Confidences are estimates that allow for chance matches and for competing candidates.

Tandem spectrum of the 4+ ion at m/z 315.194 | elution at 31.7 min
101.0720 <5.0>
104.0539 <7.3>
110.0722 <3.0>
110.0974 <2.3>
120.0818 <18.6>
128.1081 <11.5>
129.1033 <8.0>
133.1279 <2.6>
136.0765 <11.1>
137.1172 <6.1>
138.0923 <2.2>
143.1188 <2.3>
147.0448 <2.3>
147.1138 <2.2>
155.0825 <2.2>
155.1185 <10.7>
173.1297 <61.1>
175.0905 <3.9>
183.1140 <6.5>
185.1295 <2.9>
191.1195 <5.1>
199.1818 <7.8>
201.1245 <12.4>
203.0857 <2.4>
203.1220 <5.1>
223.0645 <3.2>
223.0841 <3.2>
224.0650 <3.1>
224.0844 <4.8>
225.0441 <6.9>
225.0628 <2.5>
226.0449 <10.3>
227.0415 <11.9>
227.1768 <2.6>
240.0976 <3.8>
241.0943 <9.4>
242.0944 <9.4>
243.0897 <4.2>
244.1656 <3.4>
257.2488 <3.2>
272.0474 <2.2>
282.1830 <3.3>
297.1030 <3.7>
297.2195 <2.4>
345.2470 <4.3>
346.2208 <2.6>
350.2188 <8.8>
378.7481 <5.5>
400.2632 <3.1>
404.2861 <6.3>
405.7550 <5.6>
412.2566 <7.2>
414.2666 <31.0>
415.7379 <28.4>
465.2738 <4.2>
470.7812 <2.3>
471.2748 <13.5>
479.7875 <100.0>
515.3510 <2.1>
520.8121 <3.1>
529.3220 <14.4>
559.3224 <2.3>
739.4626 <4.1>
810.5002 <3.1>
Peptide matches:
  VTVMASLRRPK, 0.99
Modifications: none
Intensity explained: 53%
Cleavages seen: 6 of 10
Taxon: Homo sapiens
Stretches of unproven order: V1-T2, S6-R9
Assignments: {"147.1138": "y1", "244.1656": "y2", "378.7481": "y6++", "414.2666": "y7++", "479.7875": "y8++", "529.3220": "y9++", "201.1245": "b2", "129.1033": "y1-H2O", "739.4626": "y6-NH3", "810.5002": "y7-NH3", "405.7550": "y7-NH3++", "470.7812": "y8-H2O++", "471.2748": "y8-NH3++", "520.8121": "y9-NH3++", "183.1140": "b2-H2O", "282.1830": "b3-H2O", "173.1297": "a2", "175.0905": "internal-MA-CO", "203.0857": "internal-MA", "104.0539": "immonium M"}

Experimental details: The analysed material came from Homo sapiens. The sample: extract: whole proteome; method: triplex SILAC (light/medium/heavy), basic reversed-phase fractionation, Q Exactive; silac mix: light DMSO, medium lenalidomide 1 uM, heavy lenalidomide 10 uM; fraction: 24. Protease used: trypsin. The method of fragmentation was HCD.